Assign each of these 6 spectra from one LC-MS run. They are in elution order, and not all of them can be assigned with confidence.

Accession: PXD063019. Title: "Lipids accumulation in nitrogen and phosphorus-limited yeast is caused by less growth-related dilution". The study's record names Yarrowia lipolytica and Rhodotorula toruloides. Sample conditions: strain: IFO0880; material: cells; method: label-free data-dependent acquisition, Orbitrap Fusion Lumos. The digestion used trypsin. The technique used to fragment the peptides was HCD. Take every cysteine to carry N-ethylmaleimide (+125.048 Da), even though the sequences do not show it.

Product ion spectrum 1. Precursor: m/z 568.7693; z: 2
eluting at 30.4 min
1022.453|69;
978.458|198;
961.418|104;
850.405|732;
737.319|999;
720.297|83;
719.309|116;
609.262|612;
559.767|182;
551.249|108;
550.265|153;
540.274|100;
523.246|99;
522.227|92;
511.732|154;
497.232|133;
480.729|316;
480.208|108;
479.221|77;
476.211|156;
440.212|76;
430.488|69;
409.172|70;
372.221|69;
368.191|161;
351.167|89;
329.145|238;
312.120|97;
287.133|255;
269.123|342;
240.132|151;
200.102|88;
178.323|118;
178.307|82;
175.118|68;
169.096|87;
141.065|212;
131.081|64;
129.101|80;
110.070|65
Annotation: 131.081 is a2; 141.065 is b2-H2O; 175.118 is y1; 269.123 is b3-H2O; 287.133 is b3; 480.729 is y7-H2O++; 522.227 is y3; 559.767 is precursor-H2O++; 609.262 is y4; 719.309 is y5-H2O; 720.297 is y5-NH3; 737.319 is y5; 850.405 is y6; 978.458 is y7
Proposed sequence: GTQIQSW[+31.9898]ER
Estimated probability: 0.90
Other contenders: none in contention

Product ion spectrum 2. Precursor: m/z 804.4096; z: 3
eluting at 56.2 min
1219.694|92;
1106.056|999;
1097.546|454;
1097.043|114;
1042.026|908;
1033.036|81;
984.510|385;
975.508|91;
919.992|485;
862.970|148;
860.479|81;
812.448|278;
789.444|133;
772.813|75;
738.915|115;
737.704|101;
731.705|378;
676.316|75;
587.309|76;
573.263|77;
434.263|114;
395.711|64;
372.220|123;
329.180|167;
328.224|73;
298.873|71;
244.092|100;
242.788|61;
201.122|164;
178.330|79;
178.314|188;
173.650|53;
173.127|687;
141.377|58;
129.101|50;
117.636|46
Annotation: 129.101 is y1-H2O; 173.127 is a2; 201.122 is b2; 244.092 is int(QD); 329.180 is b3; 434.263 is y4; 573.263 is b5; 737.704 is y20+++; 738.915 is y14++; 789.444 is y8; 812.448 is y15++; 860.479 is y9; 862.970 is y16++; 919.992 is y17++; 975.508 is y18-H2O++; 984.510 is y18++; 1033.036 is y19-H2O++; 1042.026 is y19++; 1097.043 is y20-H2O++; 1097.546 is y20-NH3++; 1106.056 is y20++
Proposed sequence: SIQDENTFTRPVYAGNAISTVK
Estimated probability: 0.90
Other contenders: none in contention

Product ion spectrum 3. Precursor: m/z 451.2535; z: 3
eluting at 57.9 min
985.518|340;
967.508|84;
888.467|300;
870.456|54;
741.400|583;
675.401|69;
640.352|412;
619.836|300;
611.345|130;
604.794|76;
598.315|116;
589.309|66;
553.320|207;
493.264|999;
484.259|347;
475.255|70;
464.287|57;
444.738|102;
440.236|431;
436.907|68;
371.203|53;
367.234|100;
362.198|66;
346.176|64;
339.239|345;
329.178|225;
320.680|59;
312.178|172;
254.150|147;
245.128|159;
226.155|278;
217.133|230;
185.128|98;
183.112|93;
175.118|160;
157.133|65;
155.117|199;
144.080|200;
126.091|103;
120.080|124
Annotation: 120.080 is imm(F); 155.117 is int(S[-18.0106]L-CO); 157.133 is a2; 175.118 is y1; 183.112 is int(S[-18.0106]L); 185.128 is b2; 217.133 is int(PF-CO); 226.155 is a3; 245.128 is int(PF); 254.150 is b3; 312.178 is y2; 320.680 is y5++; 339.239 is a4; 346.176 is int(PFT); 362.198 is y6-H2O++; 367.234 is b4; 371.203 is y6++; 440.236 is y3; 444.738 is y7++; 464.287 is b5; 484.259 is y8-H2O++; 493.264 is y8++; 553.320 is y4; 619.836 is y11++; 640.352 is y5; 741.400 is y6; 870.456 is y7-H2O; 888.467 is y7; 967.508 is y8-H2O; 985.518 is y8
Proposed sequence: LAS[-18.0106]LPFTSIQHR
Estimated probability: 0.85
Other contenders: none in contention

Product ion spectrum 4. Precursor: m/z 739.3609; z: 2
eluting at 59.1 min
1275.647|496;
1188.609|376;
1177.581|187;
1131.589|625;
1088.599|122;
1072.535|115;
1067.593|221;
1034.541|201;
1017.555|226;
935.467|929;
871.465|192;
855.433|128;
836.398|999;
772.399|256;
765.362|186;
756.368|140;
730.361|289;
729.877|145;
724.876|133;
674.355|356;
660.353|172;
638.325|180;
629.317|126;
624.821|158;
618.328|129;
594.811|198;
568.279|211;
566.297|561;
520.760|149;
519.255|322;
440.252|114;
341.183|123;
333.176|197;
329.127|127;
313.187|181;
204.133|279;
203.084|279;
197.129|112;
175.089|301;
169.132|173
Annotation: 169.132 is int(PV-CO); 175.089 is a2; 197.129 is int(PV); 203.084 is b2; 204.133 is y2; 329.127 is b4-H2O; 333.176 is y3; 341.183 is int(SGPV); 519.255 is y4; 566.297 is y10++; 594.811 is y11++; 618.328 is y5; 629.317 is y12-H2O++; 638.325 is y12++; 730.361 is precursor-H2O++; 765.362 is y6; 772.399 is y7-CH4SO; 836.398 is y7; 871.465 is y8-CH4SO; 935.467 is y8; 1034.541 is y9; 1067.593 is y10-CH4SO; 1131.589 is y10; 1188.609 is y11; 1275.647 is y12
Proposed sequence: MASGPVVAM[+15.9949]VWEGK
Estimated probability: 0.99
Other contenders: none in contention

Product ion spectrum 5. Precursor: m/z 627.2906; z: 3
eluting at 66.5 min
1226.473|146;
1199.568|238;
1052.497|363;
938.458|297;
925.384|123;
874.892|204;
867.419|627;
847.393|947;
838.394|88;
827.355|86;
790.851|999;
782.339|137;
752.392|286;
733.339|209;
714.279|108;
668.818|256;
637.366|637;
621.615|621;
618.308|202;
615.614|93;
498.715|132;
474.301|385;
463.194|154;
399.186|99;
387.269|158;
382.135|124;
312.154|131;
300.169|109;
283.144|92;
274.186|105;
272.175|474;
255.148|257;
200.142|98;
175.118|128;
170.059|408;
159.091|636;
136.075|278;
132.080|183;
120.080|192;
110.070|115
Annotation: 110.070 is imm(H); 120.080 is imm(F); 136.075 is imm(Y); 159.091 is imm(W); 175.118 is y1; 272.175 is a2; 274.186 is y2; 300.169 is b2; 382.135 is int(DEH); 387.269 is y3; 463.194 is b7-NH3++; 474.301 is y4; 498.715 is b8-NH3++; 621.615 is precursor-NH3+++; 637.366 is y5; 668.818 is y11++; 733.339 is y12++; 752.392 is y6; 782.339 is y13-NH3++; 790.851 is y13++; 838.394 is y14-H2O++; 847.393 is y14++; 867.419 is y7; 925.384 is b7-NH3; 938.458 is y8; 1052.497 is y9; 1199.568 is y10; 1226.473 is b10-NH3
Proposed sequence: WLDEHFNAN[+0.9840]DYSIVR
Estimated probability: 0.99
Other contenders: none in contention

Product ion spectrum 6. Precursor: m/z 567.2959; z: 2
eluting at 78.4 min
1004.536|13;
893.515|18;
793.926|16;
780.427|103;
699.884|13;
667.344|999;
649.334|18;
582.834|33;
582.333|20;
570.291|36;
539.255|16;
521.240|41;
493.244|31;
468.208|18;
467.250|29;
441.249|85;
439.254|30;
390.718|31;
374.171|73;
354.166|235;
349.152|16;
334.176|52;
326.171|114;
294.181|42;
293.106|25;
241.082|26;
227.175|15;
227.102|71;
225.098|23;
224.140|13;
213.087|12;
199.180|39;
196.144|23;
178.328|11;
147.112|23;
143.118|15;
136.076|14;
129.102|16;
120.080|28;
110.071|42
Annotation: 120.080 is imm(F); 129.102 is y1-H2O; 147.112 is y1; 199.180 is int(IL-CO); 213.087 is a2; 227.102 is int(PE); 227.175 is int(IL); 241.082 is b2; 294.181 is y2; 326.171 is a3; 334.176 is y5++; 354.166 is b3; 374.171 is int(PEF); 390.718 is y6++; 439.254 is a4; 441.249 is y3; 467.250 is b4; 521.240 is int(PEFF); 570.291 is y4; 649.334 is y5-H2O; 667.344 is y5; 780.427 is y6; 893.515 is y7; 1004.536 is y8
Proposed sequence: EE[-18.0106]ILPEFFK
Estimated probability: 0.55
Other contenders: E[-18.0106]EILPEFFK - 0.35
The fragments leave the site open.